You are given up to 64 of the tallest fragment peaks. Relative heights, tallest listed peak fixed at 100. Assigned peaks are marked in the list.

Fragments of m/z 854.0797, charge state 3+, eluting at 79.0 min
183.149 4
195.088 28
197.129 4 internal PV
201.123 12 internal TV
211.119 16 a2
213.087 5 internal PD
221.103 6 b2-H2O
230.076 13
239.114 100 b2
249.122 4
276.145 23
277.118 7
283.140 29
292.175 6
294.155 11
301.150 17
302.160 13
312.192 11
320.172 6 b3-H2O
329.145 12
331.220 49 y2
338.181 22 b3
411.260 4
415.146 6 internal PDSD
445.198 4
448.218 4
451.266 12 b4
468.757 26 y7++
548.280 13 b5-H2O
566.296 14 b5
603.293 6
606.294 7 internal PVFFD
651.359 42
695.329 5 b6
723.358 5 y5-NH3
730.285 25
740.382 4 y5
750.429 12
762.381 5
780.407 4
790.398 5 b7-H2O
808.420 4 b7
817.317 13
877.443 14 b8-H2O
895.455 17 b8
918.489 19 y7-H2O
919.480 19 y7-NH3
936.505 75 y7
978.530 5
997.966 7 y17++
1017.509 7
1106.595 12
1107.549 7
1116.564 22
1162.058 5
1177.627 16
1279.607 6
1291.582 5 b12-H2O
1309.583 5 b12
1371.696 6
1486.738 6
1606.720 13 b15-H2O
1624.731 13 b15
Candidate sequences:
#1 HTVIDELSPDSDVTDPVFFDRR | 99%
PTMs: none
Molecular formula: C112H170N30O39
Theoretical neutral mass: 2559.2241 Da
Precursor error: -2.7 ppm
Share of listed intensity explained: 56%
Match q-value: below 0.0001
Neutral mass: 2559.217 Da
Residues whose order the peaks leave open: H1-T2, P9-D12, V13-D15, P16-V17, F18-D20

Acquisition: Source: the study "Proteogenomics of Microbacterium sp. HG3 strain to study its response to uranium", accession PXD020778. Organism: Microbacterium sp. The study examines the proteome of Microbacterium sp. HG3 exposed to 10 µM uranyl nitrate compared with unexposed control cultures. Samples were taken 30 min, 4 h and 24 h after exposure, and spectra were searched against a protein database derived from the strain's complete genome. Protease: trypsin. The mass spectrometer was Q Exactive HF.